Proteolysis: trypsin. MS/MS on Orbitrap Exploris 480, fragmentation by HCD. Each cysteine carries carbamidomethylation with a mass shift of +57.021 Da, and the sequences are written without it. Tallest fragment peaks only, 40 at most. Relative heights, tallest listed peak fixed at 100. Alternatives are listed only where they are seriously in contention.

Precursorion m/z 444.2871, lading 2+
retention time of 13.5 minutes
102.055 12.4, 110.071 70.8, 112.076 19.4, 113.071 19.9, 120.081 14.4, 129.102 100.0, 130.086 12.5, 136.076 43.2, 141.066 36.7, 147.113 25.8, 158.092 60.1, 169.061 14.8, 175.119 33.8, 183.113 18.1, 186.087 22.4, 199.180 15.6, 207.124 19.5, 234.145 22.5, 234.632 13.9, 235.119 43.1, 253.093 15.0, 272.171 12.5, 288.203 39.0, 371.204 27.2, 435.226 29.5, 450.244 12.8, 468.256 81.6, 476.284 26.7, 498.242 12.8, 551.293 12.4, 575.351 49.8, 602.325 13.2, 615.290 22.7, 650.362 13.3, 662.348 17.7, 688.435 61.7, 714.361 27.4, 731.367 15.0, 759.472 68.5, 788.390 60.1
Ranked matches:
1. KAIVITSR - 0.99
Monoisotopic mass: 886.5600 Da | Matched intensity: 26%
Fragment assignments: 158.092 is y1-NH3; 175.119 is y1; 183.113 is b2-NH3; 476.284 is y4; 575.351 is y5; 688.435 is y6; 759.472 is y7
Likely co-fragmented peptide: NANSAYHDSVVM[+15.9949]PHSK, 4+, precursor 443.96. Ions: 147.113 is y1; 186.087 is b2; 234.145 is y2; 371.204 is y3; 468.256 is y4; 615.290 is y5; 714.361 is y6